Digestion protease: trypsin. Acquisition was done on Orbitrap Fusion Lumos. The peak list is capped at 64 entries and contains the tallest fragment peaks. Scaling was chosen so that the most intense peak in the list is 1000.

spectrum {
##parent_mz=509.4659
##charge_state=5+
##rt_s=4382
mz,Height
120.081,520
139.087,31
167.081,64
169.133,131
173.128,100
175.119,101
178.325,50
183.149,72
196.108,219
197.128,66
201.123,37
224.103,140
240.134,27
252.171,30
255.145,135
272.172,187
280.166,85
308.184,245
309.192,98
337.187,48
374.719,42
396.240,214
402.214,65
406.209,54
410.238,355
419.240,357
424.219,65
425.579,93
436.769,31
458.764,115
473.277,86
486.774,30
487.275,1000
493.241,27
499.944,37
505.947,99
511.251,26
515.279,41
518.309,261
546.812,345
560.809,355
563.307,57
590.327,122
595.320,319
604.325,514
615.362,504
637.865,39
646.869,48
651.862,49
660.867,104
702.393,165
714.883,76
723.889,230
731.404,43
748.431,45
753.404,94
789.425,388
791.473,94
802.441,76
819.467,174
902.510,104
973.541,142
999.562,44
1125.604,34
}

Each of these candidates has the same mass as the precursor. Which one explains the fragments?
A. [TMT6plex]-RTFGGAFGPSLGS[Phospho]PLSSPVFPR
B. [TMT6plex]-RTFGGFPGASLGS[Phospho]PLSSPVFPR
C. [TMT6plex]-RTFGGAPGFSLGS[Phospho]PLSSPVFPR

Answer: C ([TMT6plex]-RTFGGAPGFSLGS[Phospho]PLSSPVFPR). In terms of matched b and y ions, the counts are 17 for A, 15 for B and 20 for C.

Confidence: fairly high
Matched peaks: 175.119 -> y1, 272.172 -> y2, 419.240 -> y3, 518.309 -> y4, 615.362 -> y5, 308.184 -> y5++, 702.393 -> y6, 789.425 -> y7, 902.510 -> y8, 999.562 -> y9, 748.431 -> b5, 374.719 -> b5++, 819.467 -> b6, 410.238 -> b6++, 458.764 -> b7++, 973.541 -> b8, 487.275 -> b8++, 560.809 -> b9++, 604.325 -> b10++, 660.867 -> b11++, 255.145 -> y2-NH3, 402.214 -> y3-NH3, 1125.604 -> y11-H3PO4, 563.307 -> y11-H3PO4++, 731.404 -> b5-NH3, 802.441 -> b6-NH3, 595.320 -> b10-H2O++, 651.862 -> b11-H2O++, 723.889 -> b13-H3PO4++, 791.473 -> a6, 169.133 -> internal-PV-CO, 173.128 -> internal-SL-CO, 197.128 -> internal-PV, 201.123 -> internal-SL, 120.081 -> immonium F